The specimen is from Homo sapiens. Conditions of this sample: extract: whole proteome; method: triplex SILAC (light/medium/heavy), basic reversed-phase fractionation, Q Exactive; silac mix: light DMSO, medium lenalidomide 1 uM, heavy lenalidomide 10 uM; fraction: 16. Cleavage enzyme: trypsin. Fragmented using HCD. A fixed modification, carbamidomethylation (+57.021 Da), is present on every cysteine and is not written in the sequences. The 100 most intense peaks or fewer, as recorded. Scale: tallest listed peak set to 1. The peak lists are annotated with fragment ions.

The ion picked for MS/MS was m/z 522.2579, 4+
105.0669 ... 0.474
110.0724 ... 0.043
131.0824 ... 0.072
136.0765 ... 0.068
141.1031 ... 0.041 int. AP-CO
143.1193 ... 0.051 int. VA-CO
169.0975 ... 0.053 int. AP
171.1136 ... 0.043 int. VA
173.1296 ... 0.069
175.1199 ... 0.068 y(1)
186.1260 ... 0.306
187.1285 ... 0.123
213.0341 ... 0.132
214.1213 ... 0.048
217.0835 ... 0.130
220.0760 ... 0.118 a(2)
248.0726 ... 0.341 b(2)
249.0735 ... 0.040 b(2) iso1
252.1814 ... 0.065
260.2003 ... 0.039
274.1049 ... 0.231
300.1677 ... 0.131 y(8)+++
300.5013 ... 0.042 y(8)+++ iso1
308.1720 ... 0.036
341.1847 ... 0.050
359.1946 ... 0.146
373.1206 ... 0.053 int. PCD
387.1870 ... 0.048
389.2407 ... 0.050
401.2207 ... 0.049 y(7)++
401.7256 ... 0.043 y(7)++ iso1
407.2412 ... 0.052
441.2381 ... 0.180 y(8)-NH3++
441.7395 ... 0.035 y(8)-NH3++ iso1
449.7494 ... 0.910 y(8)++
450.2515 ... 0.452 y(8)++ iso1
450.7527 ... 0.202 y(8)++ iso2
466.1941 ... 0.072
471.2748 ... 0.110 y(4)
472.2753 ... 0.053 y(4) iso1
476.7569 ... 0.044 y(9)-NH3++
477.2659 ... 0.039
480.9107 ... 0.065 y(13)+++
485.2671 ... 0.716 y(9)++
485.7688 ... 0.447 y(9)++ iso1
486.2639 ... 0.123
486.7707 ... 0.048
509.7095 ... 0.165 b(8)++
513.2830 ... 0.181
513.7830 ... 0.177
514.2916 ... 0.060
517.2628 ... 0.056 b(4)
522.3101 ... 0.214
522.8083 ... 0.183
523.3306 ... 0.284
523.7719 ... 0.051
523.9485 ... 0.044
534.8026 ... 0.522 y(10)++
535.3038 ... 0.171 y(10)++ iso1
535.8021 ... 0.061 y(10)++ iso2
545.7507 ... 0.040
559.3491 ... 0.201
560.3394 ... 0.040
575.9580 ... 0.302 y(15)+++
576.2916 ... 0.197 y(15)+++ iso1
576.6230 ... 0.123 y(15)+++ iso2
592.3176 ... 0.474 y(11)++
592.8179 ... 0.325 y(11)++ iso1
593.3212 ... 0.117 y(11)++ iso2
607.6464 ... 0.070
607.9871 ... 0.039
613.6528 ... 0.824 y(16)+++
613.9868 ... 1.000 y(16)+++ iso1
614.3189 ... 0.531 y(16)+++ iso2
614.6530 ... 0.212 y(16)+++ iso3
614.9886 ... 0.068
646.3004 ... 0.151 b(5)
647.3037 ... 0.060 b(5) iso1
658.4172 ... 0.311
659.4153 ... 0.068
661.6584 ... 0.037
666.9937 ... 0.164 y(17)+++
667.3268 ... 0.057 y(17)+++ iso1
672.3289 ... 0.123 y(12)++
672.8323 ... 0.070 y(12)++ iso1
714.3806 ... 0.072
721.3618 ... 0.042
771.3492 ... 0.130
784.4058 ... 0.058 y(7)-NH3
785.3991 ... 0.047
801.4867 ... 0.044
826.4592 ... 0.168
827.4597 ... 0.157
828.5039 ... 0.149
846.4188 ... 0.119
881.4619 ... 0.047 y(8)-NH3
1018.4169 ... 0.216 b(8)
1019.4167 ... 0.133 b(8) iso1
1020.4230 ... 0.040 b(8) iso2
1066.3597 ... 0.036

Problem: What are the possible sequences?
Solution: {"SCLREPCDVAPSSRPAQR": "confident, 99%"}

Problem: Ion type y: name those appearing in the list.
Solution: y1, y4, y7, y8, y9, y10, y11, y12, y13, y15, y16 and y17.

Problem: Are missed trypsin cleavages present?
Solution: The missed-cleavage count is 1, with no cut after R4.

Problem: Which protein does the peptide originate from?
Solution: 3'-5' RNA nuclease TATDN2 (TATDN2, Q93075), residues 24 to 41.